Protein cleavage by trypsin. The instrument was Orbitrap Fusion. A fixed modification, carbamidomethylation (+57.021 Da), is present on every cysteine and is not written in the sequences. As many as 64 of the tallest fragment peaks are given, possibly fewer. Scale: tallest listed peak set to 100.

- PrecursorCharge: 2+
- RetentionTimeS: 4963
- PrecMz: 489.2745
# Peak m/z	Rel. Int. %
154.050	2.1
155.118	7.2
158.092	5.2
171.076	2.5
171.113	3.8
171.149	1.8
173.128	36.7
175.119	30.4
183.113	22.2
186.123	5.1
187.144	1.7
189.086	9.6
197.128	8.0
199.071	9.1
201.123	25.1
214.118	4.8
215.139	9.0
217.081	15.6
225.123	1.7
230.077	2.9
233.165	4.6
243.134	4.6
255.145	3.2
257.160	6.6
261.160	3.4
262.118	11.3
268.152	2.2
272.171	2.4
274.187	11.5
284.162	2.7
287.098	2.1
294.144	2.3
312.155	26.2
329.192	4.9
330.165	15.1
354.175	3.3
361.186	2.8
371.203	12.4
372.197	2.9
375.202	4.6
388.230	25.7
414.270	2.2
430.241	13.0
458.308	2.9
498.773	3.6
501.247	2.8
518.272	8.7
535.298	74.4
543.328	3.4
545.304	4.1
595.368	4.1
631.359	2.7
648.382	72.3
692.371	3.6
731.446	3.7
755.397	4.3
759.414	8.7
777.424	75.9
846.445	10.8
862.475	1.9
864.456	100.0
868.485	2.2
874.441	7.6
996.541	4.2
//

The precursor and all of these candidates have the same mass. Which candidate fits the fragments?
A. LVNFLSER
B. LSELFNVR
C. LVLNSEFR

Pick B, LSELFNVR. The b and y ions that match come to 2 for A, 10 for B and 2 for C.

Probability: 99%
Annotated peaks: 864.46 [y7]; 777.42 [y6]; 535.30 [y4]; 648.38 [y5]; 173.13 [a2]; 175.12 [y1]; 312.16 [b3-H2O]; 388.23 [y3]; 201.12 [b2]; 183.11 [b2-H2O]; 217.08 [internal SE]; 330.17 [b3]; 371.20 [y3-NH3]; 274.19 [y2]; 262.12 [internal FN]; 846.45 [y7-H2O]; 189.09 [internal SE-CO]; 199.07 [internal SE-H2O]; 215.14 [internal EL-CO]; 759.41 [y6-H2O]; 518.27 [y4-NH3]; 257.16 [y2-NH3]; 158.09 [y1-NH3]; 186.12 [internal NV-CO]; 214.12 [internal NV]; 243.13 [internal EL]; 233.17 [internal LF-CO]; 375.20 [internal LFN]; 261.16 [internal LF]; 361.19 [internal FNV]; 631.36 [y5-NH3]; 268.15 [y4 2+]; 225.12 [internal EL-H2O]